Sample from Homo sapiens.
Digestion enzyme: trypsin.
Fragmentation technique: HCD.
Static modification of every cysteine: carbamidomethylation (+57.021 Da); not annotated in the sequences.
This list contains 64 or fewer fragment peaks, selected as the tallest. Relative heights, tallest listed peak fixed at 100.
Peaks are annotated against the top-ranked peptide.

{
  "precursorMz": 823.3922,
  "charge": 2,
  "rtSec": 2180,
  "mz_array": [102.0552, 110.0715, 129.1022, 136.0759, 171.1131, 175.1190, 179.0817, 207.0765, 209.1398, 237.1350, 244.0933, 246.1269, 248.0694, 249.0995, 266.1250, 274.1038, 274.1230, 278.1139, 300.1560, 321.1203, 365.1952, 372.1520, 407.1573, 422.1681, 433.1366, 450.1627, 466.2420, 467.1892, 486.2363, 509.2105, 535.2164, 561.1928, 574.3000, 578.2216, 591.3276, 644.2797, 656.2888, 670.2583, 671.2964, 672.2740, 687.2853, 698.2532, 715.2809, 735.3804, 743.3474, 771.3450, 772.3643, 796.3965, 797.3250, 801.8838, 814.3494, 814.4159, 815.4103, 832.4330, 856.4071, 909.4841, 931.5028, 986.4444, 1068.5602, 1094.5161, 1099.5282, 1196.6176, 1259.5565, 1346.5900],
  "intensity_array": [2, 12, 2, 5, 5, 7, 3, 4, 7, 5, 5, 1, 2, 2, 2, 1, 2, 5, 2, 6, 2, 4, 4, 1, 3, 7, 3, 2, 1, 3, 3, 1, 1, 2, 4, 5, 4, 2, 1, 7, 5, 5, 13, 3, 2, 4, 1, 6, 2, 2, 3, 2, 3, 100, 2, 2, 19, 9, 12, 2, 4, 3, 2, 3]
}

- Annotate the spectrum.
  y8 832.4330
y9 931.5028
b5 715.2809
Imm-H 110.0715
y10 1068.5602
y1 175.1190
b3 450.1627
int. HV-CO 209.1398
b2 321.1203
int. HV 237.1350
Imm-Y 136.0759
b5-NH3 698.2532
int. NE 244.0933
a5 687.2853
int. NEQ 372.1520
b1 207.0765
y5 591.3276
b6 814.3494
y7 735.3804
y8-NH3 815.4103
b3-NH3 433.1366
y11 1196.6176
a1 179.0817
int. NEQH 509.2105
Imm-E 102.0552
y8-H2O 814.4159
int. QH 266.1250
b4 578.2216
int. QHV 365.1952
b6-NH3 797.3250
int. PGSPF 486.2363
a3 422.1681
b4-NH3 561.1928
y5-NH3 574.3000

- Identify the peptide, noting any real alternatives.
  (carb)-YNEQHVPGSPFTAR 99%

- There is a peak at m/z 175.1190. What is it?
  What appears at m/z 175.1190 is y1, namely the last residue (R), charge 1+.

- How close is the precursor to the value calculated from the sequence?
  theoretical_mz=823.3895; error=+3.3 ppm.

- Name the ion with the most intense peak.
  The peak at m/z 832.4330 is assigned to y8, which represents the last 8 residues (PGSPFTAR), charge 1+.